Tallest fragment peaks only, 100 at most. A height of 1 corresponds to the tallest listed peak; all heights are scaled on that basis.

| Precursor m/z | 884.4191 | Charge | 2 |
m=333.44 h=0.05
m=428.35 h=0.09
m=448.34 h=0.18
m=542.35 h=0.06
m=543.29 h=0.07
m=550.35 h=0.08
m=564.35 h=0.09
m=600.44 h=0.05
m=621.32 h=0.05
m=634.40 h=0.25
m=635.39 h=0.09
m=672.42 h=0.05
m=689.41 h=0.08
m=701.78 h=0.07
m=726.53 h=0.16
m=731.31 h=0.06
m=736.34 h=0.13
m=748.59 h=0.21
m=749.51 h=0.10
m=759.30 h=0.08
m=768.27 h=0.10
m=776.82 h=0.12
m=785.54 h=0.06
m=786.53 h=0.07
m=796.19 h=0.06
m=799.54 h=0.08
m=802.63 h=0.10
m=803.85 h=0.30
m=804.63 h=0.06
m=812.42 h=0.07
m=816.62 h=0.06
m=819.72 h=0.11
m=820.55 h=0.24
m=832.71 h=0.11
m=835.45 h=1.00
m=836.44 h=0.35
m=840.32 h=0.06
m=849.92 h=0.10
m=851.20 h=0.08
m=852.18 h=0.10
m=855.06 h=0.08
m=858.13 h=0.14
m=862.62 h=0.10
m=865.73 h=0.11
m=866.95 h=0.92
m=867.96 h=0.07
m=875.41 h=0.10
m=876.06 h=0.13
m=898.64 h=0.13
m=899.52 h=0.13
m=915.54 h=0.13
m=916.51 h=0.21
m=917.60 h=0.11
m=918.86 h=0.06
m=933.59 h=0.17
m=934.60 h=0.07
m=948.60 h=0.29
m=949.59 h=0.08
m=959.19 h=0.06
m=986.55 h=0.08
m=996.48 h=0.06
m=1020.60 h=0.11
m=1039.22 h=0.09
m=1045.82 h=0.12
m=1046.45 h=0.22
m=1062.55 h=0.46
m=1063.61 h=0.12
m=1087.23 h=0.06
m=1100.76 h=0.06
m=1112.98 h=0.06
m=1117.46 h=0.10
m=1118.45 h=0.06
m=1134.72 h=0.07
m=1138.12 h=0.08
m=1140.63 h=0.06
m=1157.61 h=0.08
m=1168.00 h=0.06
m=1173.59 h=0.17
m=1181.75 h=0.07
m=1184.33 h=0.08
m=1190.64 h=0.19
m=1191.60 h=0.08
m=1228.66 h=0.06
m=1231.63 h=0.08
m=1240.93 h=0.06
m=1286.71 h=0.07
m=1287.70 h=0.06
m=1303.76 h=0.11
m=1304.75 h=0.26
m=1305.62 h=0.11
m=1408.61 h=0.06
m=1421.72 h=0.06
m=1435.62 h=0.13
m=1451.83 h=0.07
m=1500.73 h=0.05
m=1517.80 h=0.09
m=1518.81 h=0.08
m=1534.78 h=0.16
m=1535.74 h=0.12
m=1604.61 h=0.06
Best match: GASTFNQNISNWDVSK
Estimated confidence: almost certain, 99%
Also possible: nothing close
PTMs: none
Formula: C76H114N22O27
Precursor mass error: +0.7 ppm
Explained intensity: 49%
Cleavages seen: 11 of 15
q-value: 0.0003
Order not fixed by the main ion series: G1-T4, S15-K16
Fragment matches: 333.44 = y3 | 448.34 = y4 | 550.35 = a6 | 634.40 = y5 | 635.39 = y5 13C | 689.41 = b7-NH3 | 726.53 = y12(2+) | 748.59 = y6 | 749.51 = y6 13C | 820.55 = y14(2+) or b8 | 835.45 = y7 | 836.44 = y7 13C | 875.41 = parent-H2O(2+) | 915.54 = b9-H2O | 916.51 = b9-NH3 | 917.60 = b9-NH3 13C | 933.59 = b9 | 934.60 = b9 13C | 948.60 = y8 | 949.59 = y8 13C | 1020.60 = b10 | 1062.55 = y9 | 1063.61 = y9 13C | 1134.72 = b11 | 1190.64 = y10 | 1191.60 = y10 13C | 1286.71 = y11-H2O | 1303.76 = b12-NH3 | 1304.75 = y11 | 1305.62 = y11 13C | 1435.62 = b13 | 1451.83 = y12 | 1517.80 = b14-NH3 | 1518.81 = b14-NH3 13C | 1534.78 = b14 | 1535.74 = b14 13C

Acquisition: The study's record names Bathymodiolus thermophilus and Bathymodiolus azoricus. Sample details: material: gill tissue. Digested with trypsin. MS2 resolution: low (0.5 m/z tolerance).